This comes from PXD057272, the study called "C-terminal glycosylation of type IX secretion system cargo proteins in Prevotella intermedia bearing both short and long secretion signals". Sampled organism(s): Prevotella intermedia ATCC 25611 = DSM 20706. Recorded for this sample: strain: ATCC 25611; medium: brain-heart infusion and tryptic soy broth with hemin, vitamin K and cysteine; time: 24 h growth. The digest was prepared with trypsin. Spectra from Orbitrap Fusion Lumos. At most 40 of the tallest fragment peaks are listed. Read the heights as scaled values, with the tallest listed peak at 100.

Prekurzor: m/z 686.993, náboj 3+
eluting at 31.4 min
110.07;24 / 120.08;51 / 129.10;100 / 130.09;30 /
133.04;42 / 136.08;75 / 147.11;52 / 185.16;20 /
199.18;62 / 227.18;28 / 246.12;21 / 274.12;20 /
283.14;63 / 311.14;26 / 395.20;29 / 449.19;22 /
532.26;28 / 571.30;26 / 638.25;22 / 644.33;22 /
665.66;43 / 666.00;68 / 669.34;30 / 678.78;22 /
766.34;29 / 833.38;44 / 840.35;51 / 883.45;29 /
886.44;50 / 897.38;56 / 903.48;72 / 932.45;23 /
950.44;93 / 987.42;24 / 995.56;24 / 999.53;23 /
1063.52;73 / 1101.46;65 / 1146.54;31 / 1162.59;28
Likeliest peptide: RPGLM(+15.99)YTDLVMKDM(+15.99)NDK, probability 0.90
Modifications: oxidation on M5 and oxidation on M14 | Elemental formula: C86H143N23O29S3 | Calculated monoisotopic mass: 2057.9584 Da | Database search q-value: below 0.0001
Fragment matches: 147.11 (y1+); 638.25 (y5+); 766.34 (y6+); 897.38 (y7+); 449.19 (y7++); 571.30 (b5+); 950.44 (b8+); 1063.52 (b9+); 532.26 (b9++); 1162.59 (b10+); 129.10 (y1-H2O+); 130.09 (y1-NH3+); 833.38 (y7-CH4SO+); 932.45 (y8-CH4SO+); 886.44 (b8-CH4SO+); 999.53 (b9-CH4SO+); 665.66 (p-CH4SO+++); 136.08 (Imm-Y); 666.00 (p-CH4SO+++ M+1)